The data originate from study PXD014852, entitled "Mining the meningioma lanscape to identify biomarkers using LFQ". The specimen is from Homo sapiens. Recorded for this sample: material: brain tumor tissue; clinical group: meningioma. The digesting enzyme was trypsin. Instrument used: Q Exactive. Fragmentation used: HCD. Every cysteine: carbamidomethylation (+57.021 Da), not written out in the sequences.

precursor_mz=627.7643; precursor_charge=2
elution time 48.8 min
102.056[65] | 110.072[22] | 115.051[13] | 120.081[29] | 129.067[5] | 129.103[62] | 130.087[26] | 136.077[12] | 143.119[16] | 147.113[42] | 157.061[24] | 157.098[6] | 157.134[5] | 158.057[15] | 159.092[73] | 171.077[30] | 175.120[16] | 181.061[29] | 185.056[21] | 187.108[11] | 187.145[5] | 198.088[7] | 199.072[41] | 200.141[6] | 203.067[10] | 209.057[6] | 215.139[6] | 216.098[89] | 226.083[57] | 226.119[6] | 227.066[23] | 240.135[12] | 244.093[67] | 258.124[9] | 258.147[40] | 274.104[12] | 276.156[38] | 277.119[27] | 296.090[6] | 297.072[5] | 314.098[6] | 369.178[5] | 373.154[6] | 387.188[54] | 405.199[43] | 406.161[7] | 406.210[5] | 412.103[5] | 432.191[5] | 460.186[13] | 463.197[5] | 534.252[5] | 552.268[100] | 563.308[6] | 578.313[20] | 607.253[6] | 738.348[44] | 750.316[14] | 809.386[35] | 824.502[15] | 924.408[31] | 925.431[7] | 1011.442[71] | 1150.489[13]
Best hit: NESDAWFEEK (confidence 90%)
Precursor error: -4.8 ppm | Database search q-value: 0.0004 | Source protein: Sorting nexin-2 (SNX2, O60749) | Protein's organism: Homo sapiens | Order taken from the database: N1-E2
Peaks accounted for:
102.056[65] <imm. E> | 110.072[22] <unknown> | 115.051[13] <unknown> | 120.081[29] <imm. F> | 129.067[5] <unknown> | 129.103[62] <y1-H2O> | 130.087[26] <y1-NH3> | 136.077[12] <unknown> | 143.119[16] <unknown> | 147.113[42] <y1> | 157.061[24] <unknown> | 157.098[6] <unknown> | 157.134[5] <unknown> | 158.057[15] <unknown> | 159.092[73] <imm. W> | 171.077[30] <unknown> | 175.120[16] <unknown> | 181.061[29] <unknown> | 185.056[21] <SD-H2O internal> | 187.108[11] <unknown> | 187.145[5] <unknown> | 198.088[7] <unknown> | 199.072[41] <unknown> | 200.141[6] <unknown> | 203.067[10] <SD internal> | 209.057[6] <unknown> | 215.139[6] <unknown> | 216.098[89] <a2> | 226.083[57] <b2-H2O> | 226.119[6] <unknown> | 227.066[23] <b2-NH3> | 240.135[12] <unknown> | 244.093[67] <b2> | 258.124[9] <AW internal> | 258.147[40] <y2-H2O> | 274.104[12] <SDA internal> | 276.156[38] <y2> | 277.119[27] <FE internal> | 296.090[6] <unknown> | 297.072[5] <unknown> | 314.098[6] <b3-NH3> | 369.178[5] <unknown> | 373.154[6] <DAW internal> | 387.188[54] <y3-H2O> | 405.199[43] <y3> | 406.161[7] <FEE internal> | 406.210[5] <unknown> | 412.103[5] <unknown> | 432.191[5] <unknown> | 460.186[13] <SDAW internal> | 463.197[5] <WFE internal> | 534.252[5] <y4-H2O> | 552.268[100] <y4> | 563.308[6] <unknown> | 578.313[20] <unknown> | 607.253[6] <unknown> | 738.348[44] <y5> | 750.316[14] <unknown> | 809.386[35] <y6> | 824.502[15] <unknown> | 924.408[31] <y7> | 925.431[7] <unknown> | 1011.442[71] <y8> | 1150.489[13] <unknown>